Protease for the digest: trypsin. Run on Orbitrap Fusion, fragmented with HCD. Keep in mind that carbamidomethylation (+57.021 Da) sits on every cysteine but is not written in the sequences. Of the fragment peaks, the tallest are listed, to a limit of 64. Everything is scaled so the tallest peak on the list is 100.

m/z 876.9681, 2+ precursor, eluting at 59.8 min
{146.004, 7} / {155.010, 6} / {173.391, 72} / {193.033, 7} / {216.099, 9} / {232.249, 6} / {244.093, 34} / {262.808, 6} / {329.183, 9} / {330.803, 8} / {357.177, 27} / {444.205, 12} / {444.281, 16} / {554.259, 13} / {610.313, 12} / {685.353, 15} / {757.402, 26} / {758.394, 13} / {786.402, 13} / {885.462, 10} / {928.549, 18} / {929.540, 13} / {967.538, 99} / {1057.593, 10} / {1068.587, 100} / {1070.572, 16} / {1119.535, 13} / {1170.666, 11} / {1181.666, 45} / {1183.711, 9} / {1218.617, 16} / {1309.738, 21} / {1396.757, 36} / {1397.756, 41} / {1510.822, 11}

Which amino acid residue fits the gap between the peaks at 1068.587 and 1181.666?
The peaks are 113.079 apart, matching leucine or isoleucine (L/I) with residue mass 113.084.

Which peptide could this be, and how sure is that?
NELSQITPLPIAWDR
How sure: very strong, 99%

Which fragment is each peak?
216.10,a2
244.09,b2
329.18,a3
357.18,b3
444.21,b4
554.26,b5-18
685.35,b6
757.40,y6
786.40,b7
967.54,y8
1068.59,y9
1181.67,y10
1309.74,y11
1396.76,y12
1397.76,y12 M+1